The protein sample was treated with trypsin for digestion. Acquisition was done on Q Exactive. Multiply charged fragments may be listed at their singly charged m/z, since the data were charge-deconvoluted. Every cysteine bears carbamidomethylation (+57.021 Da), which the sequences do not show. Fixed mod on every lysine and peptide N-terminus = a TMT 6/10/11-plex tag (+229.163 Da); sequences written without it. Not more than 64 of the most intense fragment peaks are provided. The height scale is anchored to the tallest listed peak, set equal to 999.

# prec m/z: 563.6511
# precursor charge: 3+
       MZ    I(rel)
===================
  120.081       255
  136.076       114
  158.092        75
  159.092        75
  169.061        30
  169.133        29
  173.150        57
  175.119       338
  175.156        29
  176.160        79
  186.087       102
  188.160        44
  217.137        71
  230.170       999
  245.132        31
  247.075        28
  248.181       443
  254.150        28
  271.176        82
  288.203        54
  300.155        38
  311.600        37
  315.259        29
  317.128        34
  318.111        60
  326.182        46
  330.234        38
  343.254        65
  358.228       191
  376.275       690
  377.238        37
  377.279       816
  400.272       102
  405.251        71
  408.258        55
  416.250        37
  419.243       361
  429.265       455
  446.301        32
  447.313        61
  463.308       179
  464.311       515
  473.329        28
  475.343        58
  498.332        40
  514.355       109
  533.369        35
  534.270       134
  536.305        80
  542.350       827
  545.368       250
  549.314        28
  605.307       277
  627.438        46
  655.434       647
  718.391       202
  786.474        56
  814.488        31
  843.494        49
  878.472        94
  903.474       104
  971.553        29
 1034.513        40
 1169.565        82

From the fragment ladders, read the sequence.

The precursor's neutral mass is 1687.931 Da, given m/z 563.6511 and charge 3+.

The y ions, taken from the C-terminus, build up from water plus a proton (19.018):
y1 175.119: +156.101 = R
y2 288.203: +113.084 = L/I
y3 419.243: +131.040 = M
y4 534.270: +115.027 = D
y5 605.307: +71.037 = A
y6 718.391: +113.084 = L/I
y8 903.474: +185.083 = a gap that could be A + N, or G + Q
y9 1034.513: +131.039 = M
Mass difference, last y ion to MH+: 654.43 = a gap, left open

b series, read from the N-terminus, beginning at a proton (1.007):
b1 358.228: +357.221 = Q with the terminal +229.16
b2 429.265: +71.037 = A
b3 542.350: +113.085 = L/I
b4 655.434: +113.084 = L/I
b5 786.474: +131.040 = M
b6 843.494: +57.020 = G
b7 971.553: +128.059 = Q

The peptide comes out as QALLMGQLADMLR, calculated mass 1687.932 Da. The masses do not tell L from I, so that choice is not read from the ladders.

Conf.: almost certain, 99%
Ions assigned: 230.170 intact tag, 542.350 b3, 655.434 b4, 429.265 b2, 419.243 y3, 175.119 y1, 605.307 y5, 718.391 y6, 358.228 b1, 534.270 y4, 514.355 a3, 903.474 y8, 186.087 GQ internal, 271.176 y2-NH3, 158.092 y1-NH3, 217.137 LM-CO internal, 318.111 ADM internal, 786.474 b5, 288.203 y2, 843.494 b6, 627.438 a4, 1034.513 y9, 330.234 a1, 300.155 LAD internal, 317.128 MGQ internal, 245.132 LM internal, 971.553 b7, 247.075 DM internal